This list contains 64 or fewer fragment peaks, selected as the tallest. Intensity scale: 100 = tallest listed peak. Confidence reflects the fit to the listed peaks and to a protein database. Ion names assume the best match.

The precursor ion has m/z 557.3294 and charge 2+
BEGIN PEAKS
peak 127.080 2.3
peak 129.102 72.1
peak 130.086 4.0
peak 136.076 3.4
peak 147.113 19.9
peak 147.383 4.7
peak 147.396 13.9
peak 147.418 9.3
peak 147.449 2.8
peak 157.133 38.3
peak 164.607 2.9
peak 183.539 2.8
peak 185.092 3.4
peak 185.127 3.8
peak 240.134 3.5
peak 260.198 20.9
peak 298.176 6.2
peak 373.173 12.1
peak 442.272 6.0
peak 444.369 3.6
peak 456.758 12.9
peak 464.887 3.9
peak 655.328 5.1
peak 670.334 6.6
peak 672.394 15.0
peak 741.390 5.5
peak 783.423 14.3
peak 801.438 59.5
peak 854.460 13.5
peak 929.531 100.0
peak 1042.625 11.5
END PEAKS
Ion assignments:
ion	m/z
y1 +K	147.113
y2 +L	260.198
y6	672.394
y7 +E	801.438
y8 +K	929.531
y9 +L	1042.625
b2 +AL	185.127
b4 +KE	442.272
b7 +DPS	741.390
b8 +I	854.460
y1-H2O	129.102
y1-NH3	130.086
y7-H2O	783.423
y8-NH3²⁺	456.758
a2	157.133
PS internal	185.092
PSI internal	298.176
KED internal	373.173
Interpretation: ALKEDPSILK
Probability: 99%
Modifications: none
Formula: C50H88N12O16
Bond coverage: 7 of 9
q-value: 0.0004
Source protein: peptidyl-tRNA hydrolase (LOC113502996, A0A7E5WIN9)
Residues whose order the peaks leave open: D5-S7

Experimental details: The study covers Spodoptera frugiperda and Trichoplusia ni. Sample details: strain: High Five; material: cells; extract: tryptic peptides, high pH reversed-phase prefractionated; method: MaxQuant Andromeda peak list, HCD FTMS. The protease used was trypsin. These are deconvoluted peaks, so an ion of higher charge, the precursor included, can appear at its 1+ m/z.